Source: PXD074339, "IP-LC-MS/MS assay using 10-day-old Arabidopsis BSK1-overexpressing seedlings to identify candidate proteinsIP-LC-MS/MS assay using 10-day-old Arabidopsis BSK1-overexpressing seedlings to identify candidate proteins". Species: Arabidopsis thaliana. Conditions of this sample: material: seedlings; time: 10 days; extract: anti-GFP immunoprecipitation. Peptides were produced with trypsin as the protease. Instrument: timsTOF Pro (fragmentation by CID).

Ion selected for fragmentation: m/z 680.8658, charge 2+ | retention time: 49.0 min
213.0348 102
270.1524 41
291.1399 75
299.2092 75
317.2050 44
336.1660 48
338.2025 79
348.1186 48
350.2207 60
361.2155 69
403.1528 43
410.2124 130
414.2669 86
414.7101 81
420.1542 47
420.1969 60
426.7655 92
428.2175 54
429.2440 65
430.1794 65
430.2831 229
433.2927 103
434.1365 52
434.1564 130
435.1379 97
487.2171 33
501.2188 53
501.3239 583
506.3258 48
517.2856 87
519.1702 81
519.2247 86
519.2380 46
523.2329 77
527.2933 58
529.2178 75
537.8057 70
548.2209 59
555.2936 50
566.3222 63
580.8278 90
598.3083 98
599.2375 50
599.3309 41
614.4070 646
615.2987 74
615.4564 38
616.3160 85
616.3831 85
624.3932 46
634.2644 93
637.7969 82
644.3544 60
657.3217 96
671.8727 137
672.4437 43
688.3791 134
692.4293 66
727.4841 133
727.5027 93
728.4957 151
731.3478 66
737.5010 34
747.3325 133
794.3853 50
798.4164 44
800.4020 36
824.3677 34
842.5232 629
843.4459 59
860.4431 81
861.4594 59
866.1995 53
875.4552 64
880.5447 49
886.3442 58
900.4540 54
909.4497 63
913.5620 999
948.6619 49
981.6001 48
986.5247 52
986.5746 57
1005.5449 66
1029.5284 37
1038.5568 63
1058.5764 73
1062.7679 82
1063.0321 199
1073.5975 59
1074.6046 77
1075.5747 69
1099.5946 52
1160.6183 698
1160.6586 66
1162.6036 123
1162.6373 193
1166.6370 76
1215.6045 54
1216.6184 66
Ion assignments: 270.15 b3-18; 430.18 b4-18; 430.28 y4; 434.14 int. SC[Carbamidomethyl]AD; 501.22 b5-18; 501.32 y5; 519.22 b5; 580.83 y11^2; 614.41 y6; 634.26 b6; 671.87 p-18^2; 727.48 y7; 747.33 b7; 842.52 y8; 860.44 b8; 913.56 y9; 1073.60 y10; 1074.60 y10 M+1; 1160.62 y11
Likeliest peptide: TVSC[Carbamidomethyl]ADILALAAR, probability 99%
Formula: C57H101N17O19S | Cleavages seen: 8 of 12 | Neutral mass: 1359.717 Da | Residues whose order the peaks leave open: T1-V2, L10-R13